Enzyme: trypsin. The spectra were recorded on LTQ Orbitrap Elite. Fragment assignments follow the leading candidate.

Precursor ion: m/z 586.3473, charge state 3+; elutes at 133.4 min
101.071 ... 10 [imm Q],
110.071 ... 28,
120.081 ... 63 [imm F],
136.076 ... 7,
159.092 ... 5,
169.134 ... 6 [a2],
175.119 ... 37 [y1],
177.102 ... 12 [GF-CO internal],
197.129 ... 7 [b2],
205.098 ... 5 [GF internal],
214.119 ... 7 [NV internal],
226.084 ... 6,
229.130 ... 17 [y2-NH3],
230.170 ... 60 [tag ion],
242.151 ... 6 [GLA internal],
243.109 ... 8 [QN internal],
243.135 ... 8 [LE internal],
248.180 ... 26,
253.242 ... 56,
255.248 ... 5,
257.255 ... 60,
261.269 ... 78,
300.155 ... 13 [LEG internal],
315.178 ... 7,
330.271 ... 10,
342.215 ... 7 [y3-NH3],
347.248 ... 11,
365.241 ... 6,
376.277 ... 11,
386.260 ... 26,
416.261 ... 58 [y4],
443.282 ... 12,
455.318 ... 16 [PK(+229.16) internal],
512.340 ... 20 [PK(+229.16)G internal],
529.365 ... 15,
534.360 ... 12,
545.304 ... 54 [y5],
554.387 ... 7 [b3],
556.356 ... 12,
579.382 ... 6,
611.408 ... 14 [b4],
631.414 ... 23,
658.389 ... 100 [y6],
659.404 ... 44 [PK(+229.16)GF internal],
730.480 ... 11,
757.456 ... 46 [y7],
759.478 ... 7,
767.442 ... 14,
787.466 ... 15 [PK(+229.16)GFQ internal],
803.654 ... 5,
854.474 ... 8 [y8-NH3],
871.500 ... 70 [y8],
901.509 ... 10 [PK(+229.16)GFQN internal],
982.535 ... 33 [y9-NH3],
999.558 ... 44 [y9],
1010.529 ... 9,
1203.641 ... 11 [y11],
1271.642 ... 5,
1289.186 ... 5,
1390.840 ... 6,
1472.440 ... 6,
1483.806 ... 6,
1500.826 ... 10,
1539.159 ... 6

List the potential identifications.
VPK(+229.16)GFQNVLEGLAR 99%

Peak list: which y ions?
y1, y4, y5, y6, y7, y8, y9 and y11.

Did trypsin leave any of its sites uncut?
Yes; the enzyme missed 1, after K3.